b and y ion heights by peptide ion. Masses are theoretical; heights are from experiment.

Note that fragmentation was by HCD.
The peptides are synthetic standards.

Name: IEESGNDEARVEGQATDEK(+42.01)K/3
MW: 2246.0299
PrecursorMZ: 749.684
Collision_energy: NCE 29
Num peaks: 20
147.113 5 y1
243.134 48 b2
317.218 17 y2
372.177 8 b3
446.261 10 y3
459.209 1 b4
561.288 5 y4
651.836 3 y11²⁺
662.336 8 y5
687.355 8 y12²⁺
733.373 8 y6
751.876 11 y13²⁺
809.389 8 y14²⁺
866.411 10 y15²⁺
894.922 26 y16²⁺
918.453 8 y8
938.438 63 y17²⁺
1002.959 100 y18²⁺
1047.495 3 y9
1067.480 39 y19²⁺

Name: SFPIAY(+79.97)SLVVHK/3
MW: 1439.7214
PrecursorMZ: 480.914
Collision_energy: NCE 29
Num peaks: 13
147.113 6 y1
235.108 18 b2
241.658 1 y4²⁺
284.172 20 y2
383.240 21 y3
482.309 15 y4
498.749 23 y8²⁺
555.291 18 y9²⁺
603.818 100 y10²⁺
682.425 7 y6
925.454 10 y7
996.491 46 y8
1109.575 8 y9

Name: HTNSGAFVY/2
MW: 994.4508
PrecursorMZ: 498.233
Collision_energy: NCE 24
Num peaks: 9
182.081 50 y1
281.150 16 y2
284.627 2 b6²⁺
358.162 18 b7²⁺
407.696 10 b8²⁺
428.218 1 y3
568.247 30 b6
715.316 100 b7
814.384 61 b8

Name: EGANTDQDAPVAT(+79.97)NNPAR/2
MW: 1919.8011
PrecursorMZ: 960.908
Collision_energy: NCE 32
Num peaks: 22
175.119 10 y1
187.071 5 b2
246.156 2 y2
258.108 5 b3
343.209 41 y3
372.151 10 b4
457.252 16 y4
473.199 6 b5
571.295 27 y5
588.226 10 b6
716.285 7 b7
752.309 7 y6
823.346 19 y7
831.312 10 b8
902.349 13 b9
1019.467 100 y9
1090.504 30 y10
1098.470 4 b11
1205.531 21 y11
1333.590 6 y12
1448.617 8 y13
1549.664 4 y14

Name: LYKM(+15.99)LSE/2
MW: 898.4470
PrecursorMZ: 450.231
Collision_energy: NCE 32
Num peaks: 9
148.060 72 y1
235.092 49 y2
277.155 23 b2
405.250 10 b3
495.212 23 y4
552.285 41 b4
623.307 100 y5
665.369 11 b5
786.370 58 y6

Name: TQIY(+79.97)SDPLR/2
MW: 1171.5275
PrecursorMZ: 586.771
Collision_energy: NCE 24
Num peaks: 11
175.119 5 y1
230.114 82 b2
288.203 1 y2
343.198 15 b3
385.256 38 y3
472.218 27 y7²⁺
500.283 5 y4
536.247 10 y8²⁺
788.286 12 b6
830.344 50 y6
943.428 100 y7

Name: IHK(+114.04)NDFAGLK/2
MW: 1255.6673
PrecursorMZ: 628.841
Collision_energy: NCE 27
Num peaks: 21
147.113 10 y1
251.150 34 b2
260.197 3 y2
317.218 6 y3
388.255 3 y4
493.288 11 b3
499.246 2 b8²⁺
503.769 2 y8²⁺
535.324 10 y5
555.788 2 b9²⁺
572.299 100 y9²⁺
607.331 2 b4
650.351 4 y6
722.358 6 b5
764.394 19 y7
869.426 2 b6
940.464 5 b7
997.485 9 b8
1006.532 64 y8
1110.569 10 b9
1143.591 2 y9

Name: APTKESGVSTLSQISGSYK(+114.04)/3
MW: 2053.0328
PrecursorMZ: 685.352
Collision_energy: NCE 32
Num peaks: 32
131.081 1 y1²⁺
169.097 7 b2
261.156 100 y1
270.145 4 b3
385.706 5 b8²⁺
398.240 3 b4
424.219 69 y2
429.222 3 b9²⁺
448.727 2 y7²⁺
479.746 3 b10²⁺
511.251 21 y3
527.282 14 b5
536.288 3 b11²⁺
568.273 26 y4
579.804 6 b12²⁺
614.314 6 b6
643.833 3 b13²⁺
655.305 57 y5
671.336 16 b7
700.375 4 b14²⁺
768.389 33 y6
770.404 40 b8
772.402 4 b16²⁺
857.436 18 b9
896.447 7 y7
897.449 3 b18²⁺
958.484 32 b10
983.479 32 y8
1071.568 9 b11
1096.563 5 y9
1158.600 5 b12
1286.659 6 b13

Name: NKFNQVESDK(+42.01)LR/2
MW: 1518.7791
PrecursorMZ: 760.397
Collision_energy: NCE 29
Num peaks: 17
175.119 10 y1
243.145 33 b2
390.214 30 b3
458.309 20 y3
504.257 9 b4
573.336 2 y4
632.315 7 b5
660.367 25 y5
703.375 31 y11²⁺
731.383 8 b6
789.410 51 y6
860.426 6 b7
888.479 44 y7
1016.537 28 y8
1062.485 6 b9
1130.580 84 y9
1277.648 100 y10

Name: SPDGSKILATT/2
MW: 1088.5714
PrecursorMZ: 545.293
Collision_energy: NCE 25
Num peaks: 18
120.066 46 y1
185.092 27 b2
221.113 69 y2
292.150 8 y3
300.119 15 b3
357.140 4 b4
435.240 15 b9²⁺
444.173 8 b5
485.764 58 b10²⁺
501.777 62 y10²⁺
572.267 8 b6
646.413 4 y6
733.445 8 y7
790.467 19 y8
798.436 38 b8
869.473 100 b9
905.494 38 y9
970.520 50 b10

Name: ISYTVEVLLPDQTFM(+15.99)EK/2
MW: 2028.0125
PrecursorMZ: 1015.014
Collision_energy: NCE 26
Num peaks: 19
201.123 2 b2
423.191 3 y3
465.234 4 b4
564.303 4 b5
570.259 2 y4
671.307 3 y5
693.345 5 b6
792.414 15 b7
799.365 4 y6
905.498 15 b8
914.392 2 y7
1011.445 100 y8
1018.582 6 b9
1124.529 38 y9
1237.613 27 y10
1336.682 10 y11
1465.724 14 y12
1564.793 3 y13
1665.840 1 y14

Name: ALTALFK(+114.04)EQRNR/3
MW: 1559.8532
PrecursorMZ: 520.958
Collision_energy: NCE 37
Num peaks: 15
175.119 8 y1
185.128 17 b2
286.176 9 b3
287.164 4 y4²⁺
289.162 4 y2
351.686 1 y5²⁺
472.755 7 y6²⁺
546.289 29 y7²⁺
573.322 5 y4
602.831 42 y8²⁺
638.349 45 y9²⁺
688.873 100 y10²⁺
693.878 16 b11²⁺
702.364 1 y5
745.415 4 y11²⁺

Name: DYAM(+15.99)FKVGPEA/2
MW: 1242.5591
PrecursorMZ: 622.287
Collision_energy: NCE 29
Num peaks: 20
279.098 100 b2
316.150 32 y3
350.135 73 b3
373.172 27 y4
447.723 19 y8²⁺
464.715 1 b8²⁺
472.240 20 y5
483.242 39 y9²⁺
497.170 29 b4
564.773 6 y10²⁺
577.763 4 b10²⁺
600.335 48 y6
644.238 8 b5
747.404 95 y7
772.333 2 b6
871.402 11 b7
894.439 54 y8
928.423 12 b8
965.476 50 y9
1154.519 1 b10